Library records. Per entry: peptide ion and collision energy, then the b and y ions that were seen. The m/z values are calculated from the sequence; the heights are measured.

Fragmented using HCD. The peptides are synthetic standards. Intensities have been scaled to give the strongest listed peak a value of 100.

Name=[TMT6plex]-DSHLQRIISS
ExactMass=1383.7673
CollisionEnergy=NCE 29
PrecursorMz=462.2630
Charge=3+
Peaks
1. 106.050 : 40 <y(1)>
2. 193.082 : 51 <y(2)>
3. 285.148 : 100 <b(3)(2+)>
4. 341.690 : 21 <b(4)(2+)>
5. 345.197 : 80 <b(1)>
6. 405.719 : 9 <b(5)(2+)>
7. 432.229 : 31 <b(2)>
8. 483.770 : 54 <b(6)(2+)>
9. 520.796 : 23 <y(9)(2+)>
10. 540.312 : 76 <b(7)(2+)>
11. 569.288 : 97 <b(3)>
12. 575.351 : 20 <y(5)>
13. 596.854 : 76 <b(8)(2+)>
14. 640.370 : 49 <b(9)(2+)>
15. 703.410 : 83 <y(6)>
16. 816.494 : 61 <y(7)>

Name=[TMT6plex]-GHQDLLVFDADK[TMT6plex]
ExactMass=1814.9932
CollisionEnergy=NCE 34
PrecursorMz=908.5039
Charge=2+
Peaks
1. 287.192 : 12 <b(1)>
2. 376.276 : 100 <y(1)>
3. 424.251 : 28 <b(2)>
4. 491.303 : 11 <y(2)>
5. 552.309 : 23 <b(3)>
6. 562.340 : 70 <y(3)>
7. 570.324 : 4 <b(8)(2+)>
8. 667.336 : 75 <b(4)>
9. 677.367 : 16 <y(4)>
10. 765.412 : 5 <y(11)(2+)>
11. 780.420 : 32 <b(5)>
12. 824.435 : 36 <y(5)>
13. 893.504 : 44 <b(6)>
14. 923.504 : 28 <y(6)>
15. 992.573 : 33 <b(7)>
16. 1036.588 : 17 <y(7)>
17. 1139.641 : 9 <b(8)>
18. 1149.672 : 26 <y(8)>
19. 1254.668 : 34 <b(9)>
20. 1264.699 : 13 <y(9)>
21. 1325.705 : 5 <b(10)>
22. 1392.757 : 9 <y(10)>
23. 1440.732 : 24 <b(11)>

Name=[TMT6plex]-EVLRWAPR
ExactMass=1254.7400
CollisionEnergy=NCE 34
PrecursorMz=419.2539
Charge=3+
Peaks
1. 136.589 : 2 <y(2)(2+)>
2. 175.119 : 51 <y(1)>
3. 265.148 : 4 <y(4)(2+)>
4. 272.172 : 35 <y(2)>
5. 343.209 : 41 <y(3)>
6. 359.213 : 44 <b(1)>
7. 364.237 : 77 <b(4)(2+)>
8. 399.740 : 9 <y(6)(2+)>
9. 449.275 : 45 <y(7)(2+)>
10. 457.276 : 27 <b(5)(2+)>
11. 458.281 : 88 <b(2)>
12. 492.795 : 77 <b(6)(2+)>
13. 529.288 : 100 <y(4)>
14. 541.321 : 15 <b(7)(2+)>
15. 571.365 : 29 <b(3)>

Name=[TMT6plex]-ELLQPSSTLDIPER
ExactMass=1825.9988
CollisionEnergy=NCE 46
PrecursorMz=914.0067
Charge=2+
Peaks
1. 175.119 : 48 <y(1)>
2. 304.162 : 3 <y(2)>
3. 359.213 : 100 <b(1)>
4. 401.214 : 29 <y(3)>
5. 472.297 : 64 <b(2)>
6. 514.298 : 64 <y(4)>
7. 585.381 : 33 <b(3)>
8. 629.325 : 2 <y(5)>
9. 713.440 : 20 <b(4)>
10. 742.409 : 1 <y(6)>
11. 1114.574 : 4 <y(10)>

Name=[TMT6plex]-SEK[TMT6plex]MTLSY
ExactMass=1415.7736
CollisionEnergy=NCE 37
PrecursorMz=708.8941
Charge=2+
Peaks
1. 182.081 : 9 <y(1)>
2. 269.113 : 10 <y(2)>
3. 317.202 : 15 <b(1)>
4. 446.245 : 27 <b(2)>
5. 467.775 : 29 <b(4)(2+)>
6. 518.299 : 100 <b(5)(2+)>
7. 574.841 : 38 <b(6)(2+)>
8. 618.357 : 37 <b(7)(2+)>
9. 803.503 : 9 <b(3)>
10. 934.543 : 7 <b(4)>
11. 971.543 : 13 <y(6)>
12. 1035.591 : 8 <b(5)>
13. 1100.586 : 9 <y(7)>

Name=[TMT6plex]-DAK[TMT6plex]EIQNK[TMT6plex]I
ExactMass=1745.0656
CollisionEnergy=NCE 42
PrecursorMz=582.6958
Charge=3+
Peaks
1. 132.102 : 2 <y(1)>
2. 345.197 : 68 <b(1)>
3. 387.250 : 15 <b(3)(2+)>
4. 416.234 : 20 <b(2)>
5. 451.771 : 100 <b(4)(2+)>
6. 487.298 : 2 <y(6)(2+)>
7. 489.360 : 28 <y(2)>
8. 508.313 : 28 <b(5)(2+)>
9. 572.342 : 30 <b(6)(2+)>
10. 603.403 : 39 <y(3)>
11. 629.364 : 29 <b(7)(2+)>
12. 665.927 : 5 <y(7)(2+)>
13. 701.445 : 43 <y(8)(2+)>
14. 731.461 : 45 <y(4)>
15. 773.492 : 7 <b(3)>
16. 844.545 : 20 <y(5)>
17. 902.535 : 16 <b(4)>
18. 973.588 : 12 <y(6)>
19. 1015.619 : 6 <b(5)>
20. 1143.677 : 7 <b(6)>
21. 1257.720 : 5 <b(7)>

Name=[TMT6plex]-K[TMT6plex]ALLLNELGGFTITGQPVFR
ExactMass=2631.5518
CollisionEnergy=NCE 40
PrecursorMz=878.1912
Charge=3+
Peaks
1. 175.119 : 20 <y(1)>
2. 294.218 : 8 <b(1)(2+)>
3. 322.187 : 7 <y(2)>
4. 329.736 : 34 <b(2)(2+)>
5. 386.278 : 100 <b(3)(2+)>
6. 421.256 : 1 <y(3)>
7. 442.820 : 95 <b(4)(2+)>
8. 499.362 : 62 <b(5)(2+)>
9. 518.309 : 30 <y(4)>
10. 556.384 : 95 <b(6)(2+)>
11. 587.428 : 19 <b(1)>
12. 620.905 : 91 <b(7)(2+)>
13. 646.367 : 4 <y(5)>
14. 658.465 : 19 <b(2)>
15. 677.447 : 16 <b(8)(2+)>
16. 703.389 : 24 <y(6)>
17. 705.958 : 18 <b(9)(2+)>
18. 734.469 : 18 <b(10)(2+)>
19. 771.549 : 30 <b(3)>
20. 804.436 : 44 <y(7)>
21. 808.003 : 3 <b(11)(2+)>
22. 858.527 : 2 <b(12)(2+)>
23. 884.633 : 30 <b(4)>
24. 917.520 : 25 <y(8)>
25. 997.717 : 14 <b(5)>
26. 1018.568 : 31 <y(9)>
27. 1111.760 : 16 <b(6)>
28. 1165.636 : 11 <y(10)>
29. 1222.658 : 18 <y(11)>
30. 1240.803 : 12 <b(7)>
31. 1279.679 : 66 <y(12)>
32. 1353.887 : 3 <b(8)>
33. 1392.763 : 20 <y(13)>
34. 1410.908 : 2 <b(9)>
35. 1467.930 : 2 <b(10)>
36. 1521.806 : 6 <y(14)>
37. 1635.849 : 9 <y(15)>
38. 1748.933 : 4 <y(16)>
39. 1862.017 : 2 <y(17)>

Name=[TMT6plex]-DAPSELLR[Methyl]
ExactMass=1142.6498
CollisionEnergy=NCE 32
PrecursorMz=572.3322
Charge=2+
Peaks
1. 189.135 : 100 <y(1)>
2. 302.219 : 3 <y(2)>
3. 345.197 : 54 <b(1)>
4. 364.719 : 1 <y(6)(2+)>
5. 415.303 : 26 <y(3)>
6. 416.234 : 31 <b(2)>
7. 513.287 : 2 <b(3)>
8. 600.319 : 5 <b(4)>
9. 631.377 : 2 <y(5)>
10. 728.430 : 20 <y(6)>
11. 729.362 : 38 <b(5)>
12. 799.467 : 28 <y(7)>
13. 842.446 : 30 <b(6)>
14. 955.530 : 22 <b(7)>

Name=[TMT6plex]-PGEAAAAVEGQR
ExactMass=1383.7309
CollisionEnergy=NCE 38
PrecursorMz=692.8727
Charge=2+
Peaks
1. 175.119 : 63 <y(1)>
2. 303.178 : 5 <y(2)>
3. 327.223 : 2 <b(1)>
4. 360.199 : 100 <y(3)>
5. 384.244 : 13 <b(2)>
6. 489.242 : 9 <y(4)>
7. 513.287 : 51 <b(3)>
8. 584.324 : 27 <b(4)>
9. 588.310 : 5 <y(5)>
10. 655.361 : 36 <b(5)>
11. 659.347 : 11 <y(6)>
12. 726.398 : 48 <b(6)>
13. 730.384 : 16 <y(7)>
14. 797.435 : 73 <b(7)>
15. 801.421 : 21 <y(8)>
16. 872.458 : 39 <y(9)>
17. 896.504 : 38 <b(8)>
18. 1001.501 : 6 <y(10)>
19. 1025.547 : 30 <b(9)>
20. 1058.522 : 17 <y(11)>
21. 1082.568 : 8 <b(10)>

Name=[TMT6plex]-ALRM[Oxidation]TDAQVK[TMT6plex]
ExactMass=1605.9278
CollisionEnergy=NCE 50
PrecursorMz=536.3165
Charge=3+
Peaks
1. 285.700 : 22 <b(3)(2+)>
2. 301.207 : 91 <b(1)>
3. 302.205 : 7 <y(3)(2+)>
4. 376.276 : 100 <y(1)>
5. 414.291 : 60 <b(2)>
6. 475.344 : 46 <y(2)>
7. 603.403 : 11 <y(3)>
8. 674.440 : 26 <y(4)>
9. 789.467 : 20 <y(5)>
10. 890.514 : 4 <y(6)>
11. 1231.667 : 7 <b(9)>